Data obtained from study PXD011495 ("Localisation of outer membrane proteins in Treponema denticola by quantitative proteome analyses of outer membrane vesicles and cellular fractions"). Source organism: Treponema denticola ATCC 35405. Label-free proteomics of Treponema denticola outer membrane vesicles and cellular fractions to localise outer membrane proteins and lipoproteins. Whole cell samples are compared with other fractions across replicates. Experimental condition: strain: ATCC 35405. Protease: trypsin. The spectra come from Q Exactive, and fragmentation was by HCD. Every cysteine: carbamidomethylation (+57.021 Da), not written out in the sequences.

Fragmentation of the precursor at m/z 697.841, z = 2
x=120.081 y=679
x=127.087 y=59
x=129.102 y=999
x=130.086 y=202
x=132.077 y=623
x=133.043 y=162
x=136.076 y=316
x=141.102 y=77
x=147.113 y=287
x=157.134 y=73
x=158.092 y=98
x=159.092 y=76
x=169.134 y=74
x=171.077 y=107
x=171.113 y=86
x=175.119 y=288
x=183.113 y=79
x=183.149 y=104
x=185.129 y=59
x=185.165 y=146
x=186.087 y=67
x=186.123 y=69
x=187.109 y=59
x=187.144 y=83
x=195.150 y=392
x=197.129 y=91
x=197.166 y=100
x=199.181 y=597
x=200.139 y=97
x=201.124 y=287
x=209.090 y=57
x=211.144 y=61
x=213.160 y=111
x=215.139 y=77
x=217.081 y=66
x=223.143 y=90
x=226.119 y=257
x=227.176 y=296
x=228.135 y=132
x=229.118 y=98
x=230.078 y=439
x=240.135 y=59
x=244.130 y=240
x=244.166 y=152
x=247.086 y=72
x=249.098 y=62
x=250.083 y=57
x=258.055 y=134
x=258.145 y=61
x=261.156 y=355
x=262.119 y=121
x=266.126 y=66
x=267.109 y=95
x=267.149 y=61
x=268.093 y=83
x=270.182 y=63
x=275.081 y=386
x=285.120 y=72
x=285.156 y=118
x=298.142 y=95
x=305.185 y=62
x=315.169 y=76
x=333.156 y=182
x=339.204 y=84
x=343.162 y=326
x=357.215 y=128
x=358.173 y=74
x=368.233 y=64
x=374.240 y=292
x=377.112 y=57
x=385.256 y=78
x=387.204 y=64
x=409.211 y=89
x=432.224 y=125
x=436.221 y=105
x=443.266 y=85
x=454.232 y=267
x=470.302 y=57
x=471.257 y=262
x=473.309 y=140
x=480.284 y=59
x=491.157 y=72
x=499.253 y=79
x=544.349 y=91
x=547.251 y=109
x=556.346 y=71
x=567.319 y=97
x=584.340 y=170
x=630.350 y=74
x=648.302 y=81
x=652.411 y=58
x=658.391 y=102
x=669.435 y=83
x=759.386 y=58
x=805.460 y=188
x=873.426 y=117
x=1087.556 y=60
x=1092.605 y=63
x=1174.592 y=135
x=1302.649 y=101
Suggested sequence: NCTDVFNAVLNK (high)
Formula: C59H95N17O20S; Monoisotopic mass: 1393.6660 Da; From protein: Phospholipase C/D domain-containing protein (TDE_1263, Q73N92)
Peak assignments:
129.102	y1-H2O
120.081	imm. F
275.081	b2
261.156	y2
374.240	y3
147.113	y1
244.130	y2-NH3
130.086	y1-NH3
805.460	y7
333.156	internal FNA
133.043	imm. C(cam)
473.309	y4
258.055	b2-NH3
357.215	y3-NH3
432.224	internal VFNA
285.156	internal NAV
658.391	y6
544.349	y5
247.086	a2
491.157	b4
377.112	internal CTD
Likely interfering peptide: IIILAEHQSTINENMPLR, charge 3, m/z 698.05; its peaks: y1 175.119, b2 227.176, y3 385.256, y6 759.386, y7 873.426, y9 1087.556, y10 1174.592, y11 1302.649